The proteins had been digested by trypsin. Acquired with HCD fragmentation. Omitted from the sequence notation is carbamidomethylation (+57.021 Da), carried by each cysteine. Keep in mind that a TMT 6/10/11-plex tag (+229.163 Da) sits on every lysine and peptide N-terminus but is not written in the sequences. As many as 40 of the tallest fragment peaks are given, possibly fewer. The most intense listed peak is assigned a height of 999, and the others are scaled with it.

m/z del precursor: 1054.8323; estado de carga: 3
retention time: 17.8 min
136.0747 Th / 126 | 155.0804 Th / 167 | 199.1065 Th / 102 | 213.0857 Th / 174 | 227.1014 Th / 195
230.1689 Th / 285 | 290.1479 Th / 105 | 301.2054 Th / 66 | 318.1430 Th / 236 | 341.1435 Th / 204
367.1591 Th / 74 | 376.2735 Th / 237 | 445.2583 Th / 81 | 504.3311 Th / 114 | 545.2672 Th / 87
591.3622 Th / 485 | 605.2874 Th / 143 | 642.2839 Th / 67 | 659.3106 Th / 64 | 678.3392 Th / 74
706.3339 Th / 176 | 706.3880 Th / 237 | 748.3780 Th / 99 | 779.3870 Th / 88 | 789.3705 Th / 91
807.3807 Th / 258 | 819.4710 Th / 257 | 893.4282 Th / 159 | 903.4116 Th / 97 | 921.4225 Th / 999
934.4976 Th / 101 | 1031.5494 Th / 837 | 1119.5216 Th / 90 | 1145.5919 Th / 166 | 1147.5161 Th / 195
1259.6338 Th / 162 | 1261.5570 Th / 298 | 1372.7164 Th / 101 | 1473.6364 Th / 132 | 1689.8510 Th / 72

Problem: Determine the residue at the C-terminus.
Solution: The residue is lysine (K).

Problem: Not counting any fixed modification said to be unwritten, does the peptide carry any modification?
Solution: None.

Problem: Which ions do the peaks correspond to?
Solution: 376.2735 [y1+] | 504.3311 [y2+] | 591.3622 [y3+] | 706.3880 [y4+] | 819.4710 [y5+] | 934.4976 [y6+] | 1031.5494 [y7+] | 1145.5919 [y8+] | 1259.6338 [y9+] | 1372.7164 [y10+] | 1689.8510 [y13+] | 301.2054 [b1+] | 445.2583 [b3+] | 605.2874 [b4+] | 706.3339 [b5+] | 807.3807 [b6+] | 921.4225 [b7+] | 1147.5161 [b9+] | 1261.5570 [b10+] | 1473.6364 [b12+] | 789.3705 [b6-H2O+] | 903.4116 [b7-H2O+] | 678.3392 [a5+] | 779.3870 [a6+] | 893.4282 [a7+] | 1119.5216 [a9+] | 155.0804 [internal-PG] | 199.1065 [internal-PE-CO] | 213.0857 [internal-PD] | 227.1014 [internal-PE] | 318.1430 [internal-PGY] | 341.1435 [internal-NPE] | 367.1591 [internal-PDPG] | 545.2672 [internal-PGYLN] | 659.3106 [internal-PGYLNN] | 136.0747 [Imm-Y] | 230.1689 [tag ion]

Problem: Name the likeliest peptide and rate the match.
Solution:
* AGSCTTNPENPDPGYLNNPDLDSQK [0.99]

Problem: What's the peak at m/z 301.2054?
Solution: m/z: 301.2054 | Ion: b1+ | Description: the first residue (A), charge 1+

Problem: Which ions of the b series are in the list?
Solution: b1, b3, b4, b5, b6, b7, b9, b10 and b12.